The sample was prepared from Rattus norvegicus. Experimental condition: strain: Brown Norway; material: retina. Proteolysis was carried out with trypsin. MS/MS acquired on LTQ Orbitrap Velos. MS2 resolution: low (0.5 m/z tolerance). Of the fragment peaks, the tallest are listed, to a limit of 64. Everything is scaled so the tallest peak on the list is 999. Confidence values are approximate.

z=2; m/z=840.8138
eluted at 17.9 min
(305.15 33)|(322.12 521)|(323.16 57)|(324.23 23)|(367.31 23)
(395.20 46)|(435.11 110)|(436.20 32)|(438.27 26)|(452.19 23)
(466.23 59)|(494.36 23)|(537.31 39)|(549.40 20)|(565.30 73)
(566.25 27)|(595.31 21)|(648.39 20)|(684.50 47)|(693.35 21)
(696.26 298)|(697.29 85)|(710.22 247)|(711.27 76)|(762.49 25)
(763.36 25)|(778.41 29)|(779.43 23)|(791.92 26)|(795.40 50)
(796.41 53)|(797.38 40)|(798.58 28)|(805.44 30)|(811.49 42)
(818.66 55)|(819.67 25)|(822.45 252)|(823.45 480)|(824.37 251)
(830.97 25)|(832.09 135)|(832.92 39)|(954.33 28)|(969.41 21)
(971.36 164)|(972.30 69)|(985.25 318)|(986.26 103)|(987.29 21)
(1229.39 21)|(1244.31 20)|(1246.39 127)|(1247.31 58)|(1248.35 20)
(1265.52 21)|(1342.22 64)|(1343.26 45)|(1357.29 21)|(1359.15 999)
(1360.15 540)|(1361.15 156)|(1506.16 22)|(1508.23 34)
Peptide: RYDC[Carbamidomethyl]DC[Carbamidomethyl]DC[Carbamidomethyl]VDFR, probability 99%
Mods: carbamidomethylation on C4, carbamidomethylation on C6 and carbamidomethylation on C8; Protein match: Gamma-crystallin S (Crygs, P0C5E9); Protein positions: 20-31; Protein's organism: Rattus norvegicus; Observed mass: 1679.613 Da; Stretches of unproven order: R1-D3, C6-D7, C8-V9, F11-R12
Fragment matches: y2 322.12 | b7 985.25 | y5 696.26 | b5 710.22 | y7 971.36 | precursor-H2O(2+) 832.09 | y9 1246.39 | b3 435.11 | b7 isotope 986.26 | y5 isotope 697.29 | b5 isotope 711.27 | y7 isotope 972.30 | y9 isotope 1247.31 | y2-NH3 305.15 | b3 isotope 436.20 | y7-NH3 954.33 | b4 595.31 | y9-NH3 1229.39 | b9 1244.31